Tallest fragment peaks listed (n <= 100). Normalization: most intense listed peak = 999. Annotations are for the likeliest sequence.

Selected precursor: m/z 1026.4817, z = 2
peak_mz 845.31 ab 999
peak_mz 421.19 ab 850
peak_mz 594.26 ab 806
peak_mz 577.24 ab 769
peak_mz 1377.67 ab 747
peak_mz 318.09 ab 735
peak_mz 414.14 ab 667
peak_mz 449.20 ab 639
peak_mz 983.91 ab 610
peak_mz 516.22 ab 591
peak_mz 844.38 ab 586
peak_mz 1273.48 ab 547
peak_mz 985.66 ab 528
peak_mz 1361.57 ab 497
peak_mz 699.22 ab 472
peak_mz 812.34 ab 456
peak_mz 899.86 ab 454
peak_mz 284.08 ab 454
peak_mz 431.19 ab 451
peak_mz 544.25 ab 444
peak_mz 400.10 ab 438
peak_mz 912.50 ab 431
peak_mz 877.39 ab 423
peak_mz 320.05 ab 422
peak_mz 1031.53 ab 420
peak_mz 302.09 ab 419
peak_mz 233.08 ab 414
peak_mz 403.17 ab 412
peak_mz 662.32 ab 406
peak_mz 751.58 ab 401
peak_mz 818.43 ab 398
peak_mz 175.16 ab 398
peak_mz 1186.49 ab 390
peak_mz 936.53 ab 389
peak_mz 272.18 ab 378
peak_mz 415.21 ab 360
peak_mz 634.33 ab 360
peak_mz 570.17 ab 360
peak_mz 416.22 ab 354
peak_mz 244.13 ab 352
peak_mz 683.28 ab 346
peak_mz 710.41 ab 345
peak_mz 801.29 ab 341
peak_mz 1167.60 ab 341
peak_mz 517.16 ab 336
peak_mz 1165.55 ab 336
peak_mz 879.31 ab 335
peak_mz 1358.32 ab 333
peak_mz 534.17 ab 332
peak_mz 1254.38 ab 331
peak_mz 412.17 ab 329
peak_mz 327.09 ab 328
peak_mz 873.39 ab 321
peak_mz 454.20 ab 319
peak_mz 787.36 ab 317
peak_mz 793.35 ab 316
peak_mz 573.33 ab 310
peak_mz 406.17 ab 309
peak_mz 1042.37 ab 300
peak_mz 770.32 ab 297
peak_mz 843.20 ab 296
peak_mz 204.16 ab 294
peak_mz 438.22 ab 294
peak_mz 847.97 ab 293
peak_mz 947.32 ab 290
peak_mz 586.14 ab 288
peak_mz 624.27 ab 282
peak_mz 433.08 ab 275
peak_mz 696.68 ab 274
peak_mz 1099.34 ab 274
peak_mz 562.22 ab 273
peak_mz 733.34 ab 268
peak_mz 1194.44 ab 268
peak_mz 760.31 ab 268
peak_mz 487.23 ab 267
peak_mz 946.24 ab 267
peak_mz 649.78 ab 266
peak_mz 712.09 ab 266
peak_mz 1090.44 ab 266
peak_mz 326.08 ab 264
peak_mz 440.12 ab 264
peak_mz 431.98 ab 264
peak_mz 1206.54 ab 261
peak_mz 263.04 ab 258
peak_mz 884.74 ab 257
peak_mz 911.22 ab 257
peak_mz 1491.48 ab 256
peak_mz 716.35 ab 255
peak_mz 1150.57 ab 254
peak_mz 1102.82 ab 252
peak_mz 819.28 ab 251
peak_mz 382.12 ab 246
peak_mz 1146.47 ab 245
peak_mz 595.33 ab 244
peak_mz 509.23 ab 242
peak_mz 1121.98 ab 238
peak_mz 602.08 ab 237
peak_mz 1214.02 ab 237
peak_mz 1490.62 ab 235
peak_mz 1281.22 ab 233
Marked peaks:
mz,ion
594.26,y5
1377.67,y13
318.09,y3
449.20,b4
844.38,y7
284.08,b3-H2O
431.19,y4
302.09,b3
204.16,y2
562.22,b5
1491.48,y14 13C
1146.47,y10
595.33,y5 13C
1490.62,y14
Possible identities:
  EGDFILSSGQSSSYYINGK [99%]
Formula: C90H134N22O33; Precursor error: +0.2 ppm; Matched intensity: 17%; Organism: Trichodesmium erythraeum; Observed mass: 2050.949 Da; Residues the ladder does not order: E1-D3, S7-G9, Q10-S12, S13-Y14, G18-K19

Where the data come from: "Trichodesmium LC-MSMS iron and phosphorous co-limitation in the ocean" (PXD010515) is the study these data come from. This one is from Trichodesmium erythraeum IMS101. The sample: strain: IMS101. The digestion used trypsin. The peptides were measured on Orbitrap Fusion. Expect fragment mass errors of up to 0.5 m/z.